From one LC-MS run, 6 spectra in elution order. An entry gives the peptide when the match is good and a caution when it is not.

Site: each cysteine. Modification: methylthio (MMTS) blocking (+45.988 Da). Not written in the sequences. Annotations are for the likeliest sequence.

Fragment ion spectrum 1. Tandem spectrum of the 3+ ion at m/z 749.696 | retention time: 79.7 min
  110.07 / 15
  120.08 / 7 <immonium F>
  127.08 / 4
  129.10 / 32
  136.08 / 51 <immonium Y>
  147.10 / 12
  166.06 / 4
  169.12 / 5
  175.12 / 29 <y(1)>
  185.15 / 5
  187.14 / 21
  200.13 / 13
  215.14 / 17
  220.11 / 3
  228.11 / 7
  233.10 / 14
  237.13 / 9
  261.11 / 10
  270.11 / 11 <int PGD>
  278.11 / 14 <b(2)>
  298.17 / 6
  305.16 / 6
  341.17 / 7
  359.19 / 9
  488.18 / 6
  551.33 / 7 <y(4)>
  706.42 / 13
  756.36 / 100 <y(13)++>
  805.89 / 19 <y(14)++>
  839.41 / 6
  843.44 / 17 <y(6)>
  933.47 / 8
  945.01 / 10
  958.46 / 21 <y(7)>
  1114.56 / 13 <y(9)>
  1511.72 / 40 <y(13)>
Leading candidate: YNGSTIVPGDQGVDYETFKR via the M+1 peak (fairly confident, 90%)
Modified residues: none | Formula: C99H148N26O34 | Bond coverage: 8 of 19 | Precursor neutral mass: 2246.066 Da (M+1 peak)

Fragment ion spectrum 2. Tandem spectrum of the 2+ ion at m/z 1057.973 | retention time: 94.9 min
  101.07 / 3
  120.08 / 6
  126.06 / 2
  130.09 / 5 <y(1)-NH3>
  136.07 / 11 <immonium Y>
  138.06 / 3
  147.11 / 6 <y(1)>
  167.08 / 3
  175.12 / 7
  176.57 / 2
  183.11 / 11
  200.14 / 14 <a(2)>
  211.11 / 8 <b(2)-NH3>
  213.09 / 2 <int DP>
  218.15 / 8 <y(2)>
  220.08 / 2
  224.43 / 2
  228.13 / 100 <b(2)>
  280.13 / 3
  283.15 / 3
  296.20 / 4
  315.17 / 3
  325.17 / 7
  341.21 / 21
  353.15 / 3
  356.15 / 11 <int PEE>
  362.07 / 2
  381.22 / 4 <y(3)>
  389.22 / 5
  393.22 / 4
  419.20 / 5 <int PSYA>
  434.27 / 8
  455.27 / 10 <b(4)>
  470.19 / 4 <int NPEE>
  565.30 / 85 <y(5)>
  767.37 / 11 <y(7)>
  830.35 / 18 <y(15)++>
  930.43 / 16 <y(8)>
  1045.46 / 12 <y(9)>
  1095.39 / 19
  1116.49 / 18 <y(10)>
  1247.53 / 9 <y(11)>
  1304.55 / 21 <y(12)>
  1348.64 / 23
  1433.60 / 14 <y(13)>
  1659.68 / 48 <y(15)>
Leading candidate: LNINPEEGMADYSDPSYAK via the M+1 peak (confident, 99%)
Modified residues: none | Formula: C91H136N22O34S | Bond coverage: 13 of 18 | Precursor neutral mass: 2113.931 Da (M+1 peak)

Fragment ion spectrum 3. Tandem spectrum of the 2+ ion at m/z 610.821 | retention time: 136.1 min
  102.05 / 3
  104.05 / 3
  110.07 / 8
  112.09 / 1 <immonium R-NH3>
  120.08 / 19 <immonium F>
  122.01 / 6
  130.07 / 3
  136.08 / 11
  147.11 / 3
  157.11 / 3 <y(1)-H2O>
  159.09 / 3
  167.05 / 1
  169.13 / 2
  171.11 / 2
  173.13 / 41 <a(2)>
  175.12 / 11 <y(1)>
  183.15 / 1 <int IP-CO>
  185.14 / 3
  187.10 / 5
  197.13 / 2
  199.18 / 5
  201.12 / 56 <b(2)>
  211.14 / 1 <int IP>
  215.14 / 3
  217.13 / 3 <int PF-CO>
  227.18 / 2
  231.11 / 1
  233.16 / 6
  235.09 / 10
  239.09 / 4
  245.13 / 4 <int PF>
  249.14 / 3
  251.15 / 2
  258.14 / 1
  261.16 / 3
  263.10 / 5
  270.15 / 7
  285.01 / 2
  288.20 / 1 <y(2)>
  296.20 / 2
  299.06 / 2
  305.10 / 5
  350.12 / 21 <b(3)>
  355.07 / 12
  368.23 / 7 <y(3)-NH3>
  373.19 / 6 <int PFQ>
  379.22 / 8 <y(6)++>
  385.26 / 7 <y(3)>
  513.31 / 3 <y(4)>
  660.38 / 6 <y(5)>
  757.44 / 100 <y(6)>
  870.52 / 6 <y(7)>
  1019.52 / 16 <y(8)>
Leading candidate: SLCIPFQPLR via the M+1 peak (confident, 99%)
Modified residues: only the fixed ones | Formula: C55H90N14O13S2 | Bond coverage: 8 of 9 | Precursor neutral mass: 1219.627 Da (M+1 peak)

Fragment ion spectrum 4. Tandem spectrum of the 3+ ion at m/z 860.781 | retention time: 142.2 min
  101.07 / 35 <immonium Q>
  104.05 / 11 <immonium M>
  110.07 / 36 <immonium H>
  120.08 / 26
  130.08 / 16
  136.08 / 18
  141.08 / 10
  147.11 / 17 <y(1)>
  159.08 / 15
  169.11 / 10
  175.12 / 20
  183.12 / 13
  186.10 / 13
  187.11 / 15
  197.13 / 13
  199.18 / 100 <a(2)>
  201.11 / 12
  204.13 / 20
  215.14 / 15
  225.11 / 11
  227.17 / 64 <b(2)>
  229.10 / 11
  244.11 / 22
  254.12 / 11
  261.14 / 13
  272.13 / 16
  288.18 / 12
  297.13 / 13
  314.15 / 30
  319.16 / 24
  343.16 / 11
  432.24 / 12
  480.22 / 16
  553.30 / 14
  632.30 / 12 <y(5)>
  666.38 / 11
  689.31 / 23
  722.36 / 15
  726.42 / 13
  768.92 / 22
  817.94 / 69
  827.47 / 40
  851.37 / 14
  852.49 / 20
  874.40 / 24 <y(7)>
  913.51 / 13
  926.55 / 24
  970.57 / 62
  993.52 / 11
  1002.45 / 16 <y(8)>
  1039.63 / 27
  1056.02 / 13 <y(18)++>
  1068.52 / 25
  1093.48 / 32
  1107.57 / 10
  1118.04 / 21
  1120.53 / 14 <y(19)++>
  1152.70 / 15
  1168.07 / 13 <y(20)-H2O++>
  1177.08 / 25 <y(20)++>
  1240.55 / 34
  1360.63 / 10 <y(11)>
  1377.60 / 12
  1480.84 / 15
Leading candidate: LILEATISHLQNLMQNQNNEQK via the M+1 peak (fairly confident, 90%)
Modified residues: none | Formula: C109H183N33O37S | Bond coverage: 8 of 21 | Precursor neutral mass: 2579.321 Da (M+1 peak)

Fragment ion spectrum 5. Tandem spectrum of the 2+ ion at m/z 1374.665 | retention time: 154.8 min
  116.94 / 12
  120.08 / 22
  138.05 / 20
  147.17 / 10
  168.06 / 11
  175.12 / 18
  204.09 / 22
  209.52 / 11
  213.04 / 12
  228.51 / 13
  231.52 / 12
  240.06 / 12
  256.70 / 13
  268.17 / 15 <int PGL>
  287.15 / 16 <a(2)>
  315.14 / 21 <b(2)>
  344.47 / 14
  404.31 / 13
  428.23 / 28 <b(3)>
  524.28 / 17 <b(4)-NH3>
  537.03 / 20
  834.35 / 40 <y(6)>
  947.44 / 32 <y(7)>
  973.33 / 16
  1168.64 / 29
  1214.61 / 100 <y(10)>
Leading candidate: QWLIEQIDSEQYPGLIWENEEK via the M+1 peak (tentative, 60%)
Precursor neutral mass: 2747.315 Da (M+1 peak)

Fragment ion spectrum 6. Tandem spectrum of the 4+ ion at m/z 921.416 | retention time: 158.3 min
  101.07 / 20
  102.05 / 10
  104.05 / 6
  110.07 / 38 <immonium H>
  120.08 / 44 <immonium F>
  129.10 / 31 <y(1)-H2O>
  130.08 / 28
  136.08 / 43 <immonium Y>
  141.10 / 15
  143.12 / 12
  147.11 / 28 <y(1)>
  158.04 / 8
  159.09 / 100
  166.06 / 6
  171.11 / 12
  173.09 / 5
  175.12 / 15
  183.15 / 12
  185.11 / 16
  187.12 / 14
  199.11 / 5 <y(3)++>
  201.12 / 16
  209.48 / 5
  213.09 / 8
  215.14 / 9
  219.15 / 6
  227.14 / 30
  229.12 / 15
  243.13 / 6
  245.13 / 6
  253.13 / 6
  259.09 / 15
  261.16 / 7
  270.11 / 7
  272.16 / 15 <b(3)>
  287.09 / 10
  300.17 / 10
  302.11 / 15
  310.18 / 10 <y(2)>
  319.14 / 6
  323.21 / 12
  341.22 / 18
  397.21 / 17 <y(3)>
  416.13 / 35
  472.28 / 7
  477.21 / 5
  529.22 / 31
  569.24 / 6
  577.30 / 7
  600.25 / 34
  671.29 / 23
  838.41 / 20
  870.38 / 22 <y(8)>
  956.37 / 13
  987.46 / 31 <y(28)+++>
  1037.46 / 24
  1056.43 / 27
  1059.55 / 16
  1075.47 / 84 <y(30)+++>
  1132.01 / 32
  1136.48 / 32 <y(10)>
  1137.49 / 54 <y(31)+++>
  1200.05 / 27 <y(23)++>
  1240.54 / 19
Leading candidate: SALWDCGLDYLHGTGHGVGSFLNVHEGPCGISYK via the M+1 peak (fairly confident, 85%)
Modified residues: only the fixed ones | Formula: C162H237N43O48S4 | Bond coverage: 9 of 33 | Precursor neutral mass: 3681.635 Da (M+1 peak)

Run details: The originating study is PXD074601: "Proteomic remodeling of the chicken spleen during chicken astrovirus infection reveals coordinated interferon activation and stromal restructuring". Organism: Gallus gallus. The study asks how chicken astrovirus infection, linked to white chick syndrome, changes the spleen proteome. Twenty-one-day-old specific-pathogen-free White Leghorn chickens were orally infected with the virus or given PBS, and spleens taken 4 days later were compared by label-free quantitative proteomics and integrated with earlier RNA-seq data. Sample conditions: strain: specific-pathogen-free White Leghorn; material: spleen; time: 4 days post-infection. Protease: trypsin. Measurements were performed with Q Exactive as the instrument.